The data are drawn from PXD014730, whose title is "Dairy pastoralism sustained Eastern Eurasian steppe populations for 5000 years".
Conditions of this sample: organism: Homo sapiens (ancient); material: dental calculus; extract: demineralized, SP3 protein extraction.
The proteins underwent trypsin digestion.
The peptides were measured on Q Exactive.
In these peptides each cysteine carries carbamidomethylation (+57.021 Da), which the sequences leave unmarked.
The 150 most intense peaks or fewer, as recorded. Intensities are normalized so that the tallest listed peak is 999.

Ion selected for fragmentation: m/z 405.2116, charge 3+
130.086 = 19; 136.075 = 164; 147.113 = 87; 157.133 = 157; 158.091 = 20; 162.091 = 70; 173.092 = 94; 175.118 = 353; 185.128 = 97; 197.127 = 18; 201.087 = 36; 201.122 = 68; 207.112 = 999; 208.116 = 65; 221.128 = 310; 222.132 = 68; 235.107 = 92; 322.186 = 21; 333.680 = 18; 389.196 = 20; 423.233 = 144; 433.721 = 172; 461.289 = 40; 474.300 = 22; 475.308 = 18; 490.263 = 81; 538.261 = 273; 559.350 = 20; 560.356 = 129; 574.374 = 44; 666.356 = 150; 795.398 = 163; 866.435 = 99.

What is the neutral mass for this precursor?
Take the m/z, subtract 1.00728, multiply what remains by 3, and you get 1212.613 Da.

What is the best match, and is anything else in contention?
SFLAEKDFTR
Confidence in the match: confident, 99%

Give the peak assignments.
ion	m/z
int. LA-CO	157.133
y1-NH3	158.091
int. AE-CO	173.092
y1	175.118
int. LA	185.128
int. AE	201.087
a2	207.112
a2 isotope	208.116
b2	235.107
y5^2+	333.680
y6-H2O^2+	389.196
y3	423.233
y7^2+	433.721
y8^2+	490.263
y4	538.261
y5	666.356
y6	795.398
y7	866.435

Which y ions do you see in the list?
y1, y3, y4, y5, y6, y7 and y8.

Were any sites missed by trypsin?
No cut occurred after K6, so the count is 1.

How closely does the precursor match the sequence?
Error in ppm: -0.8 (calculated m/z 405.2119).